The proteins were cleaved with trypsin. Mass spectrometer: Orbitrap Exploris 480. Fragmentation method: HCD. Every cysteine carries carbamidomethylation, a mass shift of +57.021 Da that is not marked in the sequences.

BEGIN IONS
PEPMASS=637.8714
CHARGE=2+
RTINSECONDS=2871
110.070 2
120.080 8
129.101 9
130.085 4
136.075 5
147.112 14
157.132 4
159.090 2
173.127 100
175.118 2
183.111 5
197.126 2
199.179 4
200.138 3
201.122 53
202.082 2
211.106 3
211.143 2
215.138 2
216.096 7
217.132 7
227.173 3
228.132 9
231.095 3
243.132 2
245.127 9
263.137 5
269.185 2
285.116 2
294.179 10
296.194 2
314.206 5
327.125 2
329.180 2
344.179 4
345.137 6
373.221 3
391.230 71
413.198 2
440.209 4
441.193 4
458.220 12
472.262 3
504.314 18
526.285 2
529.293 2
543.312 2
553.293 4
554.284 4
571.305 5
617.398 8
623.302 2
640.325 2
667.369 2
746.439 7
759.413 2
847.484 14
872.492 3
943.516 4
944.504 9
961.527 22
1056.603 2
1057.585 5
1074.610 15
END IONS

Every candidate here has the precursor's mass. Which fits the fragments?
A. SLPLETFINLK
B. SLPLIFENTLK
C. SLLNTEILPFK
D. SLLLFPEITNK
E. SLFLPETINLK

C, that is, SLLNTEILPFK.

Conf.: confident
Interpreted peaks: 120.08 [immonium F] | 129.10 [y1-H2O] | 130.09 [y1-NH3] | 147.11 [y1] | 173.13 [a2] | 183.11 [b2-H2O] | 199.18 [internal LL-CO] | 200.14 [internal LN-CO] | 201.12 [b2] | 211.14 [internal LP] | 215.14 [internal EI-CO] | 216.10 [internal NT] | 217.13 [internal PF-CO] | 227.17 [internal LL] | 228.13 [internal LN] | 231.10 [internal TE] | 243.13 [internal EI] | 245.13 [internal PF] | 294.18 [y2] | 296.19 [b3-H2O] | 314.21 [b3] | 327.13 [internal NTE-H2O] | 329.18 [internal LNT] | 344.18 [internal TEI] | 345.14 [internal NTE] | 373.22 [y3-H2O] | 391.23 [y3] | 458.22 [internal LNTE] | 472.26 [y8-H2O^2+] | 504.31 [y4] | 529.29 [b5] | 617.40 [y5] | 640.33 [b6-H2O] | 746.44 [y6] | 847.48 [y7] | 943.52 [y8-H2O] | 944.50 [y8-NH3] | 961.53 [y8] | 1056.60 [y9-H2O] | 1057.59 [y9-NH3] | 1074.61 [y9]